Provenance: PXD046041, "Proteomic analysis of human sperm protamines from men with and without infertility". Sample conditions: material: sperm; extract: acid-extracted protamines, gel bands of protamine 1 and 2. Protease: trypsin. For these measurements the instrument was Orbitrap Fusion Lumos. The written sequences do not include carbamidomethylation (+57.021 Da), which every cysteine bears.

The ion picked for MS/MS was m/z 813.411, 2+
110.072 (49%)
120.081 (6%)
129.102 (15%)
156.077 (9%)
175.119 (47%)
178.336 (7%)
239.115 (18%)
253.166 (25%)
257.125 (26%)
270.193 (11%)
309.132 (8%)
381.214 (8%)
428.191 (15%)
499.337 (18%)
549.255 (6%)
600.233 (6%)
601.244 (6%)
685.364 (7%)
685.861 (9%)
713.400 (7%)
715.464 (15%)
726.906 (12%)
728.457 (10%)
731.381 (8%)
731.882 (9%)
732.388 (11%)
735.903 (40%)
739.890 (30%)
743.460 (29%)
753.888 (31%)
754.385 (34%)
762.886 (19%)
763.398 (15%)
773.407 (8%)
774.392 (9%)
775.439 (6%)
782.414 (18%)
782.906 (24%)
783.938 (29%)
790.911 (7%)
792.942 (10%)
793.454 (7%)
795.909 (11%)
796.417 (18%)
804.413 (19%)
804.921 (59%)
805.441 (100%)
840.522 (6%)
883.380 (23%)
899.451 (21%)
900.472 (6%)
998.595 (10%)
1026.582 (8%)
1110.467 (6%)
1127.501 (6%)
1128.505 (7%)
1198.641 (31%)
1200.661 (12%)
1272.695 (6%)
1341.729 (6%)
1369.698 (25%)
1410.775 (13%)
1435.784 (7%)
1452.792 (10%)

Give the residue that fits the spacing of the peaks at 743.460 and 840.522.
The observed gap, 97.062, agrees with the residue mass of proline (P), 97.053.

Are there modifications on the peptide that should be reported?
None.

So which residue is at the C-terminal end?
It is threonine (T).

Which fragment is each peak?
y2: 257.125
y4: 428.191
y6: 600.233
y8: 883.380
y10: 1127.501
b2: 270.193
b4: 499.337
b6: 743.460
b7: 840.522
b8: 1026.582
b10: 1198.641
b12: 1369.698
b12++: 685.364
b13++: 753.888
y2-H2O: 239.115
y10-NH3: 1110.467
b2-NH3: 253.166
a6: 715.464
a8: 998.595
p-H2O++: 804.413
internal GNH: 309.132
imm. H: 110.072
imm. F: 120.081
b12++ isotope: 685.861
b13++ isotope: 754.385
y10 isotope: 1128.505

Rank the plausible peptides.
IRTKPFPWGDGNHT
Probability correct: 0.99
Also possible: none close